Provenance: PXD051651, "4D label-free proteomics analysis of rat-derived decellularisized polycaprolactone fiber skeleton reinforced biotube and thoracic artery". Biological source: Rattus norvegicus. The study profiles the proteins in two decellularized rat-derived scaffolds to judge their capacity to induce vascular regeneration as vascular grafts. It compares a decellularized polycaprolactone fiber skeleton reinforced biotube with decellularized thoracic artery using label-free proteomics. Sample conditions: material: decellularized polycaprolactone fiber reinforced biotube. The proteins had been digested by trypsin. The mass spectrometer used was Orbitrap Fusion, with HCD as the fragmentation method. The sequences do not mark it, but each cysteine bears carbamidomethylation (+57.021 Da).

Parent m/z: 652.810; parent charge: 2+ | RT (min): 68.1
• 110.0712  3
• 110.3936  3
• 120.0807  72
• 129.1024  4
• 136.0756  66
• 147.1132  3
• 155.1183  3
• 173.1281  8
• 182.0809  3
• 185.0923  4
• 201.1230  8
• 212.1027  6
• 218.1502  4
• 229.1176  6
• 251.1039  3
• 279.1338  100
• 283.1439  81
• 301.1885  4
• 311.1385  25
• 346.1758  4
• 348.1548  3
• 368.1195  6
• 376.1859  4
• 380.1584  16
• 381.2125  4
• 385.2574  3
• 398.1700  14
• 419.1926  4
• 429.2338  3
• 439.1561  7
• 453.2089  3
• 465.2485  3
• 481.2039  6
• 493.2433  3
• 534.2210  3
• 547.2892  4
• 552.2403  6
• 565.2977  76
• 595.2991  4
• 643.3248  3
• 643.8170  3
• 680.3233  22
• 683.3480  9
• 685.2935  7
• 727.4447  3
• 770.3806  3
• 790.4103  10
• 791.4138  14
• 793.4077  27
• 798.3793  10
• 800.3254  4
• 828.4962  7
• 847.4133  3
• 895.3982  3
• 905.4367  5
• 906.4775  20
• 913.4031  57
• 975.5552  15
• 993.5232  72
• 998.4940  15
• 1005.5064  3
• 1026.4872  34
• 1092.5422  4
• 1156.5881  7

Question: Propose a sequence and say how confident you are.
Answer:
1. IDFVAHDDIPY | high, 99%

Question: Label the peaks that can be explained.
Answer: 110.0712 Imm-H, 120.0807 Imm-F, 136.0756 Imm-Y, 182.0809 y1, 201.1230 a2, 229.1176 b2, 279.1338 y2, 368.1195 internal HDD, 376.1859 b3, 439.1561 internal AHDD, 481.2039 internal HDDI, 683.3480 b6, 770.3806 a7, 798.3793 b7, 895.3982 b8-H2O, 913.4031 b8, 998.4940 a9, 1026.4872 b9

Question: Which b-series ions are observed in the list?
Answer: b2, b3, b6, b7, b8 and b9.

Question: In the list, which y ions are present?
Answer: y1 and y2.

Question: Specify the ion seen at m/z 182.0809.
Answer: m/z 182.0809: y1, the last residue (Y), charge 1+.

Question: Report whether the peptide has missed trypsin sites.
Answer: None present.